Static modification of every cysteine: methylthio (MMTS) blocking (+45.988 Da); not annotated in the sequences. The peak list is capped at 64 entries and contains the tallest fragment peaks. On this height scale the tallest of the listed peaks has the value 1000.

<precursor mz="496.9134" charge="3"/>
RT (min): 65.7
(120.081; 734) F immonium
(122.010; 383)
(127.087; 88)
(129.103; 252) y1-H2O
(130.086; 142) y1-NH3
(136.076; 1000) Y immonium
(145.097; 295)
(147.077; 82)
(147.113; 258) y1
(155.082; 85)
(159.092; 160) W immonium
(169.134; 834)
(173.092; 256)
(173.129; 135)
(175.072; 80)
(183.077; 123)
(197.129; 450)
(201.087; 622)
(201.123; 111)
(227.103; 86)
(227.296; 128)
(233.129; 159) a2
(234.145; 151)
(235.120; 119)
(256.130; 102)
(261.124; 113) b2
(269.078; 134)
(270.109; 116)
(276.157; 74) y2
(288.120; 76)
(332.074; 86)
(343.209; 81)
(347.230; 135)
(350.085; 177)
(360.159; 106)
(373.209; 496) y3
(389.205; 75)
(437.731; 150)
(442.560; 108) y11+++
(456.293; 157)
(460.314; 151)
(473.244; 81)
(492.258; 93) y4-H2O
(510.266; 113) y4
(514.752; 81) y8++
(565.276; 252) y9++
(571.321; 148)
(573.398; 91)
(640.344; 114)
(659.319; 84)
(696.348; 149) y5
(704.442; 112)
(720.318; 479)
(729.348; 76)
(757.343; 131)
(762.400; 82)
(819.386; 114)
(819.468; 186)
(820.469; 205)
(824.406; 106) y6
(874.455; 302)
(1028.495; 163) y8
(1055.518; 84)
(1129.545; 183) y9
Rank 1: YPVTGFQWHPEK (confidence 99%)
Modified residues: none | Formula: C72H97N17O18 | Calculated monoisotopic mass: 1487.7197 Da | Matched intensity: 37% | Bonds covered: 10 of 11 | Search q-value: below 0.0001 | Residues whose order the peaks leave open: G5-F6

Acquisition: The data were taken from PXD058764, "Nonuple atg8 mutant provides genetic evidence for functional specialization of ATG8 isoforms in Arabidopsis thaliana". Species sampled: Arabidopsis thaliana. Recorded for this sample: strain: Col-0; material: seedlings, 7-day-old; extract: streptavidin pull-down of biotinylated proteins, on-bead trypsin digest. enzyme=trypsin. MS/MS on Orbitrap Exploris 480, fragmentation by HCD.